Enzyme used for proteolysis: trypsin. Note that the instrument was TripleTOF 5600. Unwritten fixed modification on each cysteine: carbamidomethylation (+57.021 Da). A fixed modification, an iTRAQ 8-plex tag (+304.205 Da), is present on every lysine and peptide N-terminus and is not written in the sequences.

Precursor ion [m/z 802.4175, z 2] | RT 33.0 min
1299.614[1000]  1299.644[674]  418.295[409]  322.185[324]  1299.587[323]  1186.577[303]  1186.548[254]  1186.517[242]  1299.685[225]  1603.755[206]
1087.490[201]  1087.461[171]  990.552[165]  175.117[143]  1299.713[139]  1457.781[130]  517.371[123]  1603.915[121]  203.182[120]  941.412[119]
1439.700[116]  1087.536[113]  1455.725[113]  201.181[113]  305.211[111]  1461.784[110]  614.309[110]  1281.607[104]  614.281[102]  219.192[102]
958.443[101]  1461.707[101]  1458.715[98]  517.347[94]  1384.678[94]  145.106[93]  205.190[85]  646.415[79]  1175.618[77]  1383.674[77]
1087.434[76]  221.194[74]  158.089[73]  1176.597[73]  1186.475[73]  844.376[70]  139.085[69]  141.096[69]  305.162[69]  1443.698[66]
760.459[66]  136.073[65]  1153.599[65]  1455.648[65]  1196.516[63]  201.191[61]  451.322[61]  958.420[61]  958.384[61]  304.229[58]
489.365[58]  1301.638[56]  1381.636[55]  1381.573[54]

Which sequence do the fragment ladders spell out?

Precursor neutral mass is 1602.820 Da (m/z 802.4175, charge state 2+).

y ladder, starting at 19.018 for water plus a proton, read from the C-terminus:
y1 175.117: +156.099 = R
y2 322.185: +147.068 = F
y4 614.281: +292.096 = tentatively E + Y, order unknown
y6 844.376: +230.095 = tentatively E + T, or M + V, order unknown
y7 958.420: +114.044 = N
y8 1087.461: +129.041 = E
y9 1186.548: +99.087 = V
End of the y ladder to MH+: 417.28 = L/I with the terminal +304.21

b series, N-terminal end first, starting from the mass of a proton (1.007):
b1 418.295: +417.288 = L/I with the terminal +304.21
b2 517.371: +99.076 = V
b3 646.415: +129.044 = E
b4 760.459: +114.044 = N
b6 990.552: +230.093 = tentatively E + T, or M + V, order unknown
b7 1153.599: +163.047 = Y
(MH+ - H2O) less the final b ion: 432.22 = a gap (residues unknown)

Across the two ladders, b 1153.599 to the complement of y 322.185: 129.05 = E

Sequence with mass gaps: LVEN[230.093 Da]YEFR. Read L as L or I.

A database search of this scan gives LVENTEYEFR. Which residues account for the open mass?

- TE: calculated 230.090, observed 230.093
Peptide mass: 1602.820 Da (calculated).

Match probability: 99%
Labelled peaks:
136.073	imm. Y
158.089	y1-NH3+
175.117	y1+
305.162	y2-NH3+
305.211	whole tag
322.185	y2+
418.295	b1+
489.365	a2+
517.371	b2+
614.281	y4+
646.415	b3+
760.459	b4+
844.376	y6+
941.412	y7-NH3+
958.420	y7+
990.552	b6+
1087.461	y8+
1153.599	b7+
1186.548	y9+